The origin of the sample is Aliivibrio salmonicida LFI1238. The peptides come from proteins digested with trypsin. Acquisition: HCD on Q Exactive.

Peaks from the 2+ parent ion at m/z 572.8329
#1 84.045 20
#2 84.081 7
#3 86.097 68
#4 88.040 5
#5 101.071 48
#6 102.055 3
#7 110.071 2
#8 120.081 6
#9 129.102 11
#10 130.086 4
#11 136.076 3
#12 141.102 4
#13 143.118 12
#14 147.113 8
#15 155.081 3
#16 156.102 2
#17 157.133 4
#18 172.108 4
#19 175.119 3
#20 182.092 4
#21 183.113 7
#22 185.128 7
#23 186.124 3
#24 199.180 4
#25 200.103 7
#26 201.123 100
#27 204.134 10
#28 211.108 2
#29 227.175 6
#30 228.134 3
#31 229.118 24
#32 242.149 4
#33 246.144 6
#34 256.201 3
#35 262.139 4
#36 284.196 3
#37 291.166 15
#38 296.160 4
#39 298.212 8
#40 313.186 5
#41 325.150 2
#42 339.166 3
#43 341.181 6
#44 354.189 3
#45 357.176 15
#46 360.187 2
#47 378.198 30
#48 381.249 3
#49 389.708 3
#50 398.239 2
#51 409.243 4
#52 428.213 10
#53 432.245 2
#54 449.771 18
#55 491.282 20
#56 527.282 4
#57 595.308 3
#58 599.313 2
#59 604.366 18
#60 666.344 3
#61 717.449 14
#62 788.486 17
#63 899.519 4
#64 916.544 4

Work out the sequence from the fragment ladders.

Converting the precursor at m/z 572.8329 (2+) to neutral mass gives 1143.651 Da.

y ladder as read from the C-terminus, with water plus a proton (19.018) as the base:
y1 147.113: +128.095 = K
y2 204.134: +57.021 = G
y3 291.166: +87.032 = S
y4 378.198: +87.032 = S
y5 491.282: +113.084 = L/I
y6 604.366: +113.084 = L/I
y7 717.449: +113.083 = L/I
y8 788.486: +71.037 = A
y9 916.544: +128.058 = Q
From the last y ion to the whole peptide (MH+): 228.11 = possibly D + L/I, or E + V

b series, N-terminal end first, starting from the mass of a proton (1.007):
b2 229.118: +228.111 = possibly D + L/I, or E + V, or M + P
b3 357.176: +128.058 = Q
b4 428.213: +71.037 = A

Result: (228.111 Da)QALLLSSGK, incomplete where a mass is shown. L stands for leucine or isoleucine, which have the same mass.

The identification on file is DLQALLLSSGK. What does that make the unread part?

228.111 Da is DL, whose residues add up to 228.111.
Peptide mass: 1143.650 Da (calculated).

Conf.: 0.99
Peak annotations:
147.11: y1
204.13: y2
291.17: y3
378.20: y4
491.28: y5
246.14: y5 2+
604.37: y6
717.45: y7
788.49: y8
916.54: y9
229.12: b2
357.18: b3
428.21: b4
129.10: y1-H2O
130.09: y1-NH3
186.12: y2-H2O
360.19: y4-H2O
899.52: y9-NH3
449.77: y9-H2O 2+
211.11: b2-H2O
339.17: b3-H2O
88.04: a1
201.12: a2
157.13: int AL-CO
172.11: int QA-CO
185.13: int AL
199.18: int LL-CO
200.10: int QA
227.18: int LL
242.15: int LQ
298.21: int ALL
313.19: int LQA
84.05: imm Q-NH3
84.08: imm K-NH3
86.10: imm L/I
101.07: imm Q